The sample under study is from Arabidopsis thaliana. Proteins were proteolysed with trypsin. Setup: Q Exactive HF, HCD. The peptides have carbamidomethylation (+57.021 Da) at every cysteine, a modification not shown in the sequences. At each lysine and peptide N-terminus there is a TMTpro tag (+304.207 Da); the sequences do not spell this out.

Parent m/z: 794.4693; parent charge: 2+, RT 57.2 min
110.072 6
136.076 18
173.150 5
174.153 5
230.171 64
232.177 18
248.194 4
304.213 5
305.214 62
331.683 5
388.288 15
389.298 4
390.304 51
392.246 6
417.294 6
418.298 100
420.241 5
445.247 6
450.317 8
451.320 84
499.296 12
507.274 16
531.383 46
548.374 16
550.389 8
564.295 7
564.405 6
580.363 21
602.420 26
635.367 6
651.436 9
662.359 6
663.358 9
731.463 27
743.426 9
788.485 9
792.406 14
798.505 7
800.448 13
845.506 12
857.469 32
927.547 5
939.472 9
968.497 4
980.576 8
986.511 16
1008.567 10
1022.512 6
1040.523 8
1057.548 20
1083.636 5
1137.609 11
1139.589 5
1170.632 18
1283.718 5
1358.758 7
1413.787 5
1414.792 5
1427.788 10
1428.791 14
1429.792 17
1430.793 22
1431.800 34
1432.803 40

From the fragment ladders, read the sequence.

Precursor: m/z 794.4693; charge: 2+; neutral mass: 1586.924 Da.

y series, C-terminal residue first, counted from water plus a proton (19.018):
y1 451.320: +432.302 = K(+304.21)
y2 580.363: +129.043 = E
y3 743.426: +163.063 = Y
y4 800.448: +57.022 = G
y5 857.469: +57.021 = G
y6 986.511: +129.042 = E
y7 1057.548: +71.037 = A
y8 1170.632: +113.084 = L/I
Beyond the last y ion, up to the whole peptide (MH+): 417.30 = L/I with the terminal +304.21

b-ion ladder, read starting at the N-terminus, from a single proton (1.007):
b1 418.298: +417.291 = L/I with the terminal +304.21
b2 531.383: +113.085 = L/I
b3 602.420: +71.037 = A
b4 731.463: +129.043 = E
b5 788.485: +57.022 = G
b6 845.506: +57.021 = G
b7 1008.567: +163.061 = Y
b8 1137.609: +129.042 = E
Beyond the last b ion, up to the whole peptide (MH+, less water): 432.31 = K(+304.21)

The match is the peptide ILAEGGYEK. Its calculated mass is 1586.917 Da. The masses do not tell L from I, so that choice is not read from the ladders.

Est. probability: 0.99
Peak assignments: b1+ 418.298, y1+ 451.320, whole tag 305.214, a1+ 390.304, b2+ 531.383, y5+ 857.469, b4+ 731.463, b3+ 602.420, y2+ 580.363, y7+ 1057.548, immonium Y 136.076, y8+ 1170.632, y6+ 986.511, y4+ 800.448, b6+ 845.506, b8+ 1137.609, b7+ 1008.567, b5+ 788.485, y3+ 743.426, y7-NH3+ 1040.523, a7+ 980.576, y6-H2O+ 968.497
Likely interfering peptide: SDGVEFTVK (2+, m/z 795.46): b2+ 507.274, y2+ 550.389, b3+ 564.295, y3+ 651.436, b5+ 792.406, y4+ 798.505, y5+ 927.547, b6+ 939.472, y7+ 1083.636, b8+ 1139.589